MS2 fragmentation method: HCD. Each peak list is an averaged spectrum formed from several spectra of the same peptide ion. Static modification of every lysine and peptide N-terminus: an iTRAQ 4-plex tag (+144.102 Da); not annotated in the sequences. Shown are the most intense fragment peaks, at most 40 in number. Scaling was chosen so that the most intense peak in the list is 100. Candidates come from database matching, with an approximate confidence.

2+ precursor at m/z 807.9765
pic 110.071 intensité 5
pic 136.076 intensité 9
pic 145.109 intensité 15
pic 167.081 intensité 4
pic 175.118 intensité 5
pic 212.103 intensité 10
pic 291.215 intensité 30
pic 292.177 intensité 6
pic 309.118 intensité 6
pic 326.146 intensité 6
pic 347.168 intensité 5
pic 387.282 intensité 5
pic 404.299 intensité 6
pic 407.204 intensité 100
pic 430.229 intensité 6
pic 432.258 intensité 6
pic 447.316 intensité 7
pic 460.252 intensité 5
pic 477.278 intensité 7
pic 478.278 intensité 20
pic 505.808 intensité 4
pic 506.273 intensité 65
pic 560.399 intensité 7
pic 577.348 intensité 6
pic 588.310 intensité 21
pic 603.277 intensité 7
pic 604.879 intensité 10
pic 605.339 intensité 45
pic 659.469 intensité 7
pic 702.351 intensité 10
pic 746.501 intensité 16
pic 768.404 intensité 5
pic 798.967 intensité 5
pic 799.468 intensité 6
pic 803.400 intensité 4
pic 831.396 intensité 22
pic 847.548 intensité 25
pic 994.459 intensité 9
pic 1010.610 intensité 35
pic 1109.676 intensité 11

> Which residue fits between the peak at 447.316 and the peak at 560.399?
Difference 113.083, in line with leucine or isoleucine (L/I) (residue mass 113.084).

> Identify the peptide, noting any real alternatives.
FDVVYTSVLKR
How sure: 99%
Other contenders: n/a

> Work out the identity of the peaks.
136.076: imm(Y)
145.109: whole tag
175.118: y1
292.177: b1
407.204: b2
447.316: y2
478.278: a3
505.808: y7²⁺
506.273: b3
560.399: y3
577.348: a4
604.879: y9²⁺
605.339: b4
659.469: y4
746.501: y5
768.404: b5
798.967: prec-H2O²⁺
799.468: prec-NH3²⁺
847.548: y6
1010.610: y7
1109.676: y8

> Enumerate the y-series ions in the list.
y1, y2, y3, y4, y5, y6, y7, y8 and y9.

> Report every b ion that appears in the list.
b1, b2, b3, b4 and b5.

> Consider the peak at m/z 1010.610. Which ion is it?
m/z 1010.610: y7, the last 7 residues (YTSVLKR), charge 1+.